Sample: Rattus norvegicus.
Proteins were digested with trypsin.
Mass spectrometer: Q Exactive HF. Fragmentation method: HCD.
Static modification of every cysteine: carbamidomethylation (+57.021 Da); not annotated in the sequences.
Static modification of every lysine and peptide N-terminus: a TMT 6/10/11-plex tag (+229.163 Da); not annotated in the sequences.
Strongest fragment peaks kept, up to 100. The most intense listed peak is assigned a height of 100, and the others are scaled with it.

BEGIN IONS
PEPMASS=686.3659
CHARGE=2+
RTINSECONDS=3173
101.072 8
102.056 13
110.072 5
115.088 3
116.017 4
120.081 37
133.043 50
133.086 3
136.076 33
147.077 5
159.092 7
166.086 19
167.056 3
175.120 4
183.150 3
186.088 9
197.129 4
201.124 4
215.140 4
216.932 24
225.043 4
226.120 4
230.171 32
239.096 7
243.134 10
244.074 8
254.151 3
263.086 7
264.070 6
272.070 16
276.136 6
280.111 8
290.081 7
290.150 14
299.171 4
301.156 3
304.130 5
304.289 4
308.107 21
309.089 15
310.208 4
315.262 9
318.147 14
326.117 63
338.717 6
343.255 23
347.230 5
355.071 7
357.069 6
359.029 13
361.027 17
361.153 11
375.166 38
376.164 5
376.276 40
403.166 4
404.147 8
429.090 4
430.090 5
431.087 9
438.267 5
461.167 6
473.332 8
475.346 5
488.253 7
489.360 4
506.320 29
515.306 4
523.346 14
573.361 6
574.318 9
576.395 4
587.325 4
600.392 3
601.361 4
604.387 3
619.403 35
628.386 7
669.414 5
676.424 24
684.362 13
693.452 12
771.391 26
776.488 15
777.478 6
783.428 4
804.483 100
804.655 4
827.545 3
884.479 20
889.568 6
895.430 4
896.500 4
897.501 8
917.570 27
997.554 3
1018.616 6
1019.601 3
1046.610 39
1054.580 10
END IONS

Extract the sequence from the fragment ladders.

In neutral form, the 2+ precursor at m/z 686.3659 has a mass of 1370.717 Da.

b ladder, starting at 1.007 for a proton, read from the N-terminus:
b1 343.255: +342.248 = L/I with the terminal +229.16
b2 506.320: +163.065 = Y
b3 619.403: +113.083 = L/I
b4 676.424: +57.021 = G
b5 804.483: +128.059 = Q
b6 917.570: +113.087 = L/I
b7 1046.610: +129.040 = E
From the final b ion to the whole peptide (MH+ minus water): 307.10 = a gap that may be C(+57.02) + F (this step gives no order)

These steps get as far as LYLGQLE<307.10>, leaving the gaps open. Leu and Ile weigh the same, so both are written L.

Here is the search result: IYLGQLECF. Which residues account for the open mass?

Gap 307.10 -> C(+57.02)F (307.099)
Total: 1370.711 Da calculated, 1370.717 Da from the precursor.

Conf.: confident, 99%
What each peak is: 166.086 -> y1 | 326.117 -> y2 | 343.255 -> b1 | 506.320 -> b2 | 619.403 -> b3 | 676.424 -> b4 | 804.483 -> b5 | 917.570 -> b6 | 1046.610 -> b7 | 308.107 -> y2-H2O | 315.262 -> a1 | 776.488 -> a5 | 889.568 -> a6 | 1018.616 -> a7 | 299.171 -> internal LGQ | 403.166 -> internal LEC | 101.072 -> immonium Q | 102.056 -> immonium E | 120.081 -> immonium F | 133.043 -> immonium C(cam) | 136.076 -> immonium Y | 230.171 -> whole tag